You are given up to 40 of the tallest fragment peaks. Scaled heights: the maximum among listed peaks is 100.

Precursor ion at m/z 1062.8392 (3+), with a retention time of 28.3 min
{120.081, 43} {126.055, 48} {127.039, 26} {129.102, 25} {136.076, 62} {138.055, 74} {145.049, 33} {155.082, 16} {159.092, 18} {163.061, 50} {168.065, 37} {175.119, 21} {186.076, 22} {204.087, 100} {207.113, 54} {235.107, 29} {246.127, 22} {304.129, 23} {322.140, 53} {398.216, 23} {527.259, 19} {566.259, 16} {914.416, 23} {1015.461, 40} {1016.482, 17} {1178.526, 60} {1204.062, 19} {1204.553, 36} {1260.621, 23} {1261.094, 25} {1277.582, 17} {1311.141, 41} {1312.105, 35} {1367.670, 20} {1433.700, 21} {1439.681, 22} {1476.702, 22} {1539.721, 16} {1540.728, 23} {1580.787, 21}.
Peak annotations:
129.102  y1-H2O
136.076  imm(Y)
159.092  imm(W)
207.113  a2
235.107  b2
304.129  b3-H2O
322.140  b3
398.216  y3
527.259  y4
566.259  b5
914.416  y7
1015.461  y8
1178.526  y9
1204.062  y19++
1260.621  y20++
1277.582  y10
1311.141  y21++
1367.670  y22++
1476.702  y24++
1580.787  b13
What it could be:
  AYSMLTITERDWLSQNVYTC[Carbamidomethyl]QVEHNK - 0.99
Calculated monoisotopic mass: 3185.4910 Da
Precursor mass error: +1.5 ppm
Backbone bonds with an ion: 13 of 25
Observed mass: 3185.496 Da
Order not fixed by the main ion series: A1-Y2, T8-L13, S14-N16, C20-V22, H24-K26

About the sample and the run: The protease used was trypsin. The instrument was Orbitrap Exploris 480.